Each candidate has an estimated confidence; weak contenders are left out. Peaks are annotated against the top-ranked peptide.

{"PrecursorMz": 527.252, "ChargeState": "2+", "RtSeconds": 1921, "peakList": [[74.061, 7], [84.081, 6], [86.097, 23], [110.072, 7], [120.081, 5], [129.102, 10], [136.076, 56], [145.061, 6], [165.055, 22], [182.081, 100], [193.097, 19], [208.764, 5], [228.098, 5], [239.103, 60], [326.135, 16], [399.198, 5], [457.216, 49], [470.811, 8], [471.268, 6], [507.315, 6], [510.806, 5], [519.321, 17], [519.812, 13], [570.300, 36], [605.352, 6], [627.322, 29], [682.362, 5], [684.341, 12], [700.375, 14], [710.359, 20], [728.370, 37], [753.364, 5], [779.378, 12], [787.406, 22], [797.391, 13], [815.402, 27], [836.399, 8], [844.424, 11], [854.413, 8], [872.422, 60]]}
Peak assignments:
  182.081 y1
  239.103 y2
  872.422 b9
  136.076 immonium Y
  457.216 b4
  728.370 b7
  570.300 b5
  627.322 b6
  815.402 b8
  86.097 immonium L/I
  787.406 a8
  710.359 b7-H2O
  326.135 y3
  700.375 a7
  797.391 b8-H2O
  844.424 a9
  854.413 b9-H2O
  74.061 immonium T
  145.061 internal-SG
  399.198 b8-H2O²⁺
Best match: ARNDIGTSGY - 0.99
Monoisotopic mass: 1052.4887 Da | Intensity explained: 77% | Protein match: Fibronectin type III domain-containing protein 3B (FNDC3B, Q53EP0) | Location: 453-462

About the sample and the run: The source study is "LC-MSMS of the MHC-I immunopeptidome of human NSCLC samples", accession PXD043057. The sample material stems from Homo sapiens. Recorded for this sample: material: lung tumor tissue; clinical group: non-small cell lung carcinoma; extract: MHC class I immunoprecipitation (W6/32), eluted peptides. Prep note: protease digestion skipped. The mass spectrometer used for acquisition was orbitrap.